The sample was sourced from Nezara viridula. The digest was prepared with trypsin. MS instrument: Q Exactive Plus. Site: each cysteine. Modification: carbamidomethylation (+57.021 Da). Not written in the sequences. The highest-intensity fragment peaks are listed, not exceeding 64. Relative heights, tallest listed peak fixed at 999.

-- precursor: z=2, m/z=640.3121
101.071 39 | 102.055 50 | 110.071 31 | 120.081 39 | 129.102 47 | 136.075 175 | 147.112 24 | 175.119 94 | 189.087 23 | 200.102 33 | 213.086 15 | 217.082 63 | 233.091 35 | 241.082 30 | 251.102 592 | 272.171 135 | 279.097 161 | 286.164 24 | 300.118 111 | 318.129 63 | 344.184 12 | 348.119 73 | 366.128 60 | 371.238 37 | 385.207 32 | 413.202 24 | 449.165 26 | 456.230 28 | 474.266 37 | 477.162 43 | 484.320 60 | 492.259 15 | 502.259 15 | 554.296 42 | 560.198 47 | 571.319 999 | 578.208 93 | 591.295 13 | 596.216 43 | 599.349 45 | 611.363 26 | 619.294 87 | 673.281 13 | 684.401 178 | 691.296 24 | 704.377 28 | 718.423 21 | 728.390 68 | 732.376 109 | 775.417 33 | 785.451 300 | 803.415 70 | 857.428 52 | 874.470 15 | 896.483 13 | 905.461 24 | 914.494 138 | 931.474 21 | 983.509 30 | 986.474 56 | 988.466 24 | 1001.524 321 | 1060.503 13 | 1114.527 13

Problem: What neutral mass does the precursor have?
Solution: Computed: 1278.610 Da. Method: (m/z − 1.00728) × 2.

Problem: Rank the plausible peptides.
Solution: DYSETIPGLER, high

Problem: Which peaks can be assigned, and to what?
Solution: 102.055 -> imm. E | 136.075 -> imm. Y | 175.119 -> y1 | 189.087 -> int SE-CO | 217.082 -> int SE | 251.102 -> a2 | 279.097 -> b2 | 286.164 -> y5 2+ | 300.118 -> int SET-H2O | 318.129 -> int SET | 344.184 -> int ETI | 348.119 -> b3-H2O | 366.128 -> b3 | 474.266 -> y4 | 477.162 -> b4-H2O | 492.259 -> y9-H2O 2+ | 554.296 -> y5-NH3 | 571.319 -> y5 | 578.208 -> b5-H2O | 596.216 -> b5 | 684.401 -> y6 | 691.296 -> b6-H2O | 785.451 -> y7 | 896.483 -> y8-H2O | 914.494 -> y8 | 983.509 -> y9-H2O | 1001.524 -> y9

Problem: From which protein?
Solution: T-complex protein 1 subunit theta (NEZAVI_LOCUS10842, A0A9P0MSR5), residues 425 to 435.

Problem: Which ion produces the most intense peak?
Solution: Peak m/z 571.319 -> y5: the last 5 residues (PGLER), charge 1+.

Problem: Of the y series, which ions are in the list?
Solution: y1, y4, y5, y6, y7, y8 and y9.

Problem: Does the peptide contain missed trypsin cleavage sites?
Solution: Zero.